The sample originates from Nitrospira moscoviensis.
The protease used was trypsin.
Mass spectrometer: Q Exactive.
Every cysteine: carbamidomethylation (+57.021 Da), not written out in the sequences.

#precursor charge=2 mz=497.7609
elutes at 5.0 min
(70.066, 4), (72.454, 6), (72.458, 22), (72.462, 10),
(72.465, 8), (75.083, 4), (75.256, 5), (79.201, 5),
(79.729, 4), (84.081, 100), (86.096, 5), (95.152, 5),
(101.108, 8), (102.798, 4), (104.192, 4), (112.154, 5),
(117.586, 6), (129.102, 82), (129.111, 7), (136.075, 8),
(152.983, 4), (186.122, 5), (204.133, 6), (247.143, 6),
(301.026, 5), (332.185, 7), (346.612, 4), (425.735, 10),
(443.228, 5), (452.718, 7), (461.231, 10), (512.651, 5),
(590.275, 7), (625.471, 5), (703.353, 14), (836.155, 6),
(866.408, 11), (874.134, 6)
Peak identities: y2+ +GK = 204.133; y4+ +EQ = 461.231; y5+ +E = 590.275; y6+ +I = 703.353; y1-H2O+ = 129.102; y2-H2O+ = 186.122; y4-H2O+ = 443.228; a1+ = 101.108; immonium K-NH3 = 84.081; immonium L/I = 86.096; immonium Y = 136.075
Call: KYIEEQGK
ID confidence: 0.90
Next best: none close
PTMs: none
Chemical formula: C44H71N11O15
Theoretical neutral mass: 993.5131 Da
Error: -5.9 ppm
Cleavages seen: 4 of 7
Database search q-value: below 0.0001
Protein: K(+)-insensitive pyrophosphate-energized proton pump (hppA, A0A0K2GGC2)
Residues: 631-638
Species: Nitrospira moscoviensis
Observed mass: 993.507 Da
Order not fixed by the main ion series: K1-Y2, E5-Q6, G7-K8